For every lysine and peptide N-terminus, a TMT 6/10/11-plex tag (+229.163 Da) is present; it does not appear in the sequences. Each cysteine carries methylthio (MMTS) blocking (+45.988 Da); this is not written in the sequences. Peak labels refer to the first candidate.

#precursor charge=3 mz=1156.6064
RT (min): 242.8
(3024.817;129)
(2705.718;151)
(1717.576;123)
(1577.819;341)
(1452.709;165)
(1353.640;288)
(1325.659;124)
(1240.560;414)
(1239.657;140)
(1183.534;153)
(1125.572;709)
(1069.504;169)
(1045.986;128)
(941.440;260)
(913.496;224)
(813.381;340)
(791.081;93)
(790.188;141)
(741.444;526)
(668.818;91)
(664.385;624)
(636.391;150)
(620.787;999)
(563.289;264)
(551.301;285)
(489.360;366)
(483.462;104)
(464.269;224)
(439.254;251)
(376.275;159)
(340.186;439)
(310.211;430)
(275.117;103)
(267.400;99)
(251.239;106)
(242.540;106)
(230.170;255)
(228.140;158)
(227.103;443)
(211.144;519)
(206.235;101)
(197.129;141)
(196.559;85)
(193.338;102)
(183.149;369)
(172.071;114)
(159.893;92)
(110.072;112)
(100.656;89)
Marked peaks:
m/z 110.072: imm H
m/z 172.071: internal NG
m/z 183.149: internal PI-CO
m/z 197.129: internal VP
m/z 211.144: internal PI
m/z 227.103: internal EP
m/z 230.170: tag ion
m/z 310.211: internal IVP
m/z 340.186: internal PEI
m/z 376.275: y1
m/z 439.254: internal PIVE
m/z 464.269: b2
m/z 489.360: y2
m/z 551.301: b3
m/z 563.289: y8(2+)
m/z 636.391: a4
m/z 664.385: b4
m/z 741.444: y4
m/z 813.381: b5
m/z 913.496: y6
m/z 941.440: b6
m/z 1069.504: b7
m/z 1125.572: y8
m/z 1183.534: b8
m/z 1240.560: b9
m/z 1325.659: a10
m/z 1353.640: b10
m/z 1452.709: b11
m/z 1577.819: y12
Best match: YASICQQNGIVPIVEPEILPDGDHDLK, probability 99%
PTMs: only the fixed ones; Precursor mass error: +2.6 ppm; Observed mass: 3466.797 Da

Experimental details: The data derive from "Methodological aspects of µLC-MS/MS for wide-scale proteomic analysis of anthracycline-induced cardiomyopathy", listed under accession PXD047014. Sample from Oryctolagus cuniculus. Conditions of this sample: strain: New Zealand White; material: left ventricular myocardium; tmt channels: daunorubicin-treated and saline control, 3 animals each. Protein digestion was performed with trypsin. Measured on Q Exactive (HCD).